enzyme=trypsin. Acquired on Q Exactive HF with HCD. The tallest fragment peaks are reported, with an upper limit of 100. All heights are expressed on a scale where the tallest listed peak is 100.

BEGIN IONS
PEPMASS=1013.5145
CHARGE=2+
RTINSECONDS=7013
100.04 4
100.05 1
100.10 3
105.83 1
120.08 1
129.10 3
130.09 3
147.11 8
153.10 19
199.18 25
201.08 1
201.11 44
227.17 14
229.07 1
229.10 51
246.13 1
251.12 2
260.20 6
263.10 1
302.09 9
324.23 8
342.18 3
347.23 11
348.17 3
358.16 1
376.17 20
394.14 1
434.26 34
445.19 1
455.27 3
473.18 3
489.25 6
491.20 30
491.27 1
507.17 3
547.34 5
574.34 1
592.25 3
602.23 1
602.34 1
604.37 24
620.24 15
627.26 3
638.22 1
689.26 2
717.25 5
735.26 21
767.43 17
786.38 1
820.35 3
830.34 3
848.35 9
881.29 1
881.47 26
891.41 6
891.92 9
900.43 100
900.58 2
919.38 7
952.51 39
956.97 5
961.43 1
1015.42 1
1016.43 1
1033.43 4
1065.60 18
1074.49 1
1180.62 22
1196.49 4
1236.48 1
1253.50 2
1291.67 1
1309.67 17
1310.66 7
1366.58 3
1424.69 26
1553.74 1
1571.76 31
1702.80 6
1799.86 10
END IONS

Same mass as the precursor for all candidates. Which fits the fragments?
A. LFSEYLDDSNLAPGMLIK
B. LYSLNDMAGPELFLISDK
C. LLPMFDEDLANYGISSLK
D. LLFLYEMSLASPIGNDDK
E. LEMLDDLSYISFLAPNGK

C.

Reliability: 99%
Peak assignments:
147.11: y(1)
260.20: y(2)
347.23: y(3)
434.26: y(4)
547.34: y(5)
604.37: y(6)
767.43: y(7)
881.47: y(8)
952.51: y(9)
1065.60: y(10)
1180.62: y(11)
1309.67: y(12)
1424.69: y(13)
1571.76: y(14)
786.38: y(14)^2
1702.80: y(15)
1799.86: y(16)
900.43: y(16)^2
956.97: y(17)^2
227.17: b(2)
324.23: b(3)
455.27: b(4)
602.34: b(5)
961.43: b(8)
129.10: y(1)-H2O
130.09: y(1)-NH3
1553.74: y(14)-H2O
891.92: y(16)-NH3^2
199.18: a(2)
574.34: a(5)
201.11: internal-PM-CO
229.10: internal-PM
263.10: internal-FD
342.18: internal-LPM
358.16: internal-EDL
376.17: internal-PMF
394.14: internal-MFD
489.25: internal-LPMF
491.20: internal-PMFD
507.17: internal-FDED
620.24: internal-PMFDE
735.26: internal-PMFDED
120.08: imm(F)